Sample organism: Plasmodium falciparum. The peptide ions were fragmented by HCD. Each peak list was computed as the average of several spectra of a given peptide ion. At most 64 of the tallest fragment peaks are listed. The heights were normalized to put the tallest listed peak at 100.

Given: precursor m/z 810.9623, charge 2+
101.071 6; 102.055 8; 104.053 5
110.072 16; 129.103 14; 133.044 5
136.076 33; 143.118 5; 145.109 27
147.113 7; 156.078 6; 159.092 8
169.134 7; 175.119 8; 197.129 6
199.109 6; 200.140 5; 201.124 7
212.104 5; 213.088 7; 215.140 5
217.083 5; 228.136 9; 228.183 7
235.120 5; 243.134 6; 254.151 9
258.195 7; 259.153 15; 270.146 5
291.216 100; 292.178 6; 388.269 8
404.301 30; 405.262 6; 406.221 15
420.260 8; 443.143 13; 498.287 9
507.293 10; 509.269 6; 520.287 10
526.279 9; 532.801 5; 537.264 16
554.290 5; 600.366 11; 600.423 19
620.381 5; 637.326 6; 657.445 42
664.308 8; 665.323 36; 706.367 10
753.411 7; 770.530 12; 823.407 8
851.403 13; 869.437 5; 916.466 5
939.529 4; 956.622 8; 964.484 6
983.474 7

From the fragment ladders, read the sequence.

The precursor appears at m/z 810.9623 with charge 2+; its neutral mass is 1619.910 Da.

Reading the y ions from the C-terminus, with water plus a proton (19.018) as the start:
y1 291.216: +272.198 = K(+144.10)
y2 404.301: +113.085 = L/I
y4 600.423: +196.122 = a gap, perhaps P + V
y5 657.445: +57.022 = G
y6 770.530: +113.085 = L/I
MH+ minus the last y ion: 850.39 = a gap of unknown composition

Here is the b series, read from the N-terminus and starting from a proton (1.007):
b1 259.153: +258.146 = N with the terminal +144.10
b2 406.221: +147.068 = F
b3 537.264: +131.043 = M
b4 665.323: +128.059 = Q
b5 851.403: +186.080 = W
b6 964.484: +113.081 = L/I

Together the steps give (itraq4)-NFMQWLG(196.122 Da)LK(itraq4), with each open stretch written as its mass. Read L as L or I.

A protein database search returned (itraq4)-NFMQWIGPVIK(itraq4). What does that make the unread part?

Gap 196.122 -> PV (196.121)
Its calculated mass is 1619.910 Da, and the precursor gives 1619.910.

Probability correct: 0.99
Peak identities: 101.071 Q immonium; 104.053 M immonium; 145.109 cleaved tag; 159.092 W immonium; 169.134 int(PV-CO); 197.129 int(PV); 254.151 int(GPV); 259.153 b1; 291.216 y1; 404.301 y2; 406.221 b2; 509.269 a3; 537.264 b3; 600.423 y4; 637.326 a4; 657.445 y5; 665.323 b4; 770.530 y6; 823.407 a5; 851.403 b5; 964.484 b6